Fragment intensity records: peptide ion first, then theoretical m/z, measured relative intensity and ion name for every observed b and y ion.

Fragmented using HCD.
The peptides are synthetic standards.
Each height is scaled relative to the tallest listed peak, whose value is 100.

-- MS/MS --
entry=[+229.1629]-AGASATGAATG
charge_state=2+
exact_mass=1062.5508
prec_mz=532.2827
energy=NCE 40
177.087 [39] [y2]  248.124 [4] [y3]  301.207 [7] [b1]  358.229 [8] [b2]
429.266 [24] [b3]  516.298 [52] [b4]  587.335 [47] [b5]  688.383 [23] [b6]
745.404 [100] [b7]  816.441 [51] [b8]  887.478 [11] [b9]

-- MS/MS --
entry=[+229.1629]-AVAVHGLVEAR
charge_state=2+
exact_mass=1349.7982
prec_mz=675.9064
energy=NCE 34
175.119 [38] [y1]  246.156 [66] [y2]  301.207 [55] [b1]  354.224 [42] [b5++]
375.199 [4] [y3]  382.734 [100] [b6++]  391.219 [4] [y7++]  400.276 [40] [b2]
439.276 [23] [b7++]  471.313 [68] [b3]  474.267 [5] [y4]  488.811 [7] [b8++]
553.332 [9] [b9++]  570.381 [65] [b4]  587.351 [4] [y5]  588.851 [1] [b10++]
644.373 [23] [y6]  707.440 [12] [b5]  764.462 [16] [b6]  781.432 [29] [y7]
877.546 [9] [b7]  880.500 [13] [y8]  951.537 [30] [y9]  976.614 [6] [b8]
1050.605 [20] [y10]  1105.657 [7] [b9]

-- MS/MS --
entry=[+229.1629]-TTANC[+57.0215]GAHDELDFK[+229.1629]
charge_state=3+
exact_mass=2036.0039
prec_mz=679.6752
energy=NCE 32
331.218 [9] [b1]  376.276 [36] [y1]  432.266 [8] [b2]  503.303 [16] [b3]
521.750 [39] [b8++]  523.344 [99] [y2]  566.795 [52] [y7++]  579.264 [94] [b9++]
602.314 [4] [y8++]  617.346 [23] [b4]  638.371 [78] [y3]  643.785 [76] [b10++]
700.327 [19] [b11++]  710.840 [2] [y10++]  751.455 [51] [y4]  757.841 [40] [b12++]
767.862 [2] [y11++]  777.376 [12] [b5]  803.380 [3] [y12++]  831.375 [4] [b13++]
834.398 [40] [b6]  880.498 [48] [y5]  905.435 [100] [b7]  995.525 [74] [y6]
1042.494 [2] [b8]  1132.584 [14] [y7]  1157.521 [2] [b9]  1203.621 [4] [y8]
1260.642 [3] [y9]  1286.563 [1] [b10]

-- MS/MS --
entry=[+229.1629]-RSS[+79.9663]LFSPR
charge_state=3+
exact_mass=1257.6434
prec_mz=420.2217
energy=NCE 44
136.589 [3] [y2++]  175.119 [100] [y1]  193.639 [71] [b1++]  237.155 [21] [b2++]
253.640 [2] [y4++]  272.172 [76] [y2]  320.654 [4] [b3++]  359.204 [76] [y3]
386.271 [7] [b1]  473.303 [3] [b2]  506.272 [81] [y4]  619.356 [13] [y5]

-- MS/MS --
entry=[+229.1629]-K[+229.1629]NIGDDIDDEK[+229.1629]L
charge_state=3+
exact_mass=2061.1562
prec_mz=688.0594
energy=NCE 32
294.218 [6] [b1++]  351.239 [15] [b2++]  407.781 [17] [b3++]  436.292 [8] [b4++]
489.360 [13] [y2]  493.805 [64] [b5++]  551.319 [100] [b6++]  587.428 [5] [b1]
607.861 [16] [b7++]  618.402 [29] [y3]  665.374 [31] [b8++]  701.471 [2] [b2]
722.888 [37] [b9++]  733.429 [22] [y4]  787.409 [10] [b10++]  848.456 [19] [y5]
961.540 [15] [y6]  986.604 [3] [b5]  1076.567 [14] [y7]  1101.630 [4] [b6]
1191.594 [2] [y8]  1248.616 [6] [y9]  1329.741 [2] [b8]